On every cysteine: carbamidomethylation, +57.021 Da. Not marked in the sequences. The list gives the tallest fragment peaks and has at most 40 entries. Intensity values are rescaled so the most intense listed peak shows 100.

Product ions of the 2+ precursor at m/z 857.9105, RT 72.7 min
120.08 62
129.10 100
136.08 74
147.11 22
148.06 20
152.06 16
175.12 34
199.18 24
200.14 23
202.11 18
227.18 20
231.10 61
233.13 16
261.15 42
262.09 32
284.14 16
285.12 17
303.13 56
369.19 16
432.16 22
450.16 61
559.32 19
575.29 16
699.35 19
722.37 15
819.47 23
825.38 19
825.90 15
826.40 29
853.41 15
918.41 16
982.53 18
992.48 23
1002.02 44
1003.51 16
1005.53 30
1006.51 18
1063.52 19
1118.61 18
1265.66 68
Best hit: STNM[Oxidation]PWYKGPYLLE
Estimated confidence: very likely
Formula: C80H115N17O23S; Calculated monoisotopic mass: 1713.8072 Da; Matched intensity: 34%; Cleavages seen: 6 of 13; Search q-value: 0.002; Protein: Elongation factor 1-alpha (EEF1A2, D7FZS6); Location: 205-218; Taxon: Ectocarpus siliculosus; Measured neutral mass: 1713.806 Da; Cleavage: one end was not made by the enzyme; Order not shown by the fragments: S1-N3, P5-W6, K8-L12
Peak labels:
136.08,Y immonium
1265.66,y10
450.16,b4
303.13,b3
261.15,y2
819.47,y7
432.16,b4-H2O
148.06,y1
982.53,y8
285.12,b3-H2O

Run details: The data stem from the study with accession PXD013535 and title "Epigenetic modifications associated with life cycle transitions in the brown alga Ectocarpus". The sample was sourced from Ectocarpus siliculosus. Recorded for this sample: strain: Ec32; material: histones from isolated nuclei; extract: acid-extracted histones, SDS-PAGE gel band, protease digest. The protein sample was treated with trypsin for digestion. For these measurements the instrument was Q Exactive HF-X and fragmentation was done by HCD.